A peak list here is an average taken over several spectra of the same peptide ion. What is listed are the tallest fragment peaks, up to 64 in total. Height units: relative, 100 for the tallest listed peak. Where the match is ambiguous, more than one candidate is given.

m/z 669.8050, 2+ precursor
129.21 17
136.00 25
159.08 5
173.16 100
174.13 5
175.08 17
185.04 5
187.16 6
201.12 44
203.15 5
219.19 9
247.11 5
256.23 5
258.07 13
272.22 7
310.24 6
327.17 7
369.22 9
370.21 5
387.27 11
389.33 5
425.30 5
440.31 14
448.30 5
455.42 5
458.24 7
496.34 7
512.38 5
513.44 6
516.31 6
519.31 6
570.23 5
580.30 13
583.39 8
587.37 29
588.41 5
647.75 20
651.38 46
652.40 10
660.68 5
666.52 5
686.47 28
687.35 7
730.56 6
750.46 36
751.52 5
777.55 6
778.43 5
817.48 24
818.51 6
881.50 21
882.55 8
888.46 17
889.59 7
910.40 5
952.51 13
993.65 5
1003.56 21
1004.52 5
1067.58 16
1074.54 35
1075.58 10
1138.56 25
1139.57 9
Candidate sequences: {"SIADAMVAEM[Oxidation]ER": 0.99}
Modifications: oxidation on M10 | Theoretical neutral mass: 1337.5955 Da | Cleavages seen: 9 of 11
Annotation:
129.21 17 none
136.00 25 none
159.08 5 none
173.16 100 a2
174.13 5 none
175.08 17 y1
185.04 5 none
187.16 6 none
201.12 44 b2
203.15 5 none
219.19 9 none
247.11 5 none
256.23 5 none
258.07 13 none
272.22 7 b3
310.24 6 none
327.17 7 none
369.22 9 b4-H2O
370.21 5 none
387.27 11 b4
389.33 5 none
425.30 5 none
440.31 14 b5-H2O
448.30 5 none
455.42 5 none
458.24 7 b5
496.34 7 none
512.38 5 none
513.44 6 none
516.31 6 none
519.31 6 none
570.23 5 none
580.30 13 y4
583.39 8 none
587.37 29 none
588.41 5 none
647.75 20 none
651.38 46 y5
652.40 10 y5 isotope
660.68 5 none
666.52 5 none
686.47 28 none
687.35 7 none
730.56 6 none
750.46 36 y6
751.52 5 y6 isotope
777.55 6 none
778.43 5 none
817.48 24 none
818.51 6 none
881.50 21 y7
882.55 8 y7 isotope
888.46 17 b9
889.59 7 b9 isotope
910.40 5 none
952.51 13 y8
993.65 5 none
1003.56 21 none
1004.52 5 none
1067.58 16 y9
1074.54 35 none
1075.58 10 none
1138.56 25 y10
1139.57 9 y10 isotope

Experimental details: Source organism: Zea mays. The spectra were recorded with HCD fragmentation. Fragment tolerance: 0.5 m/z.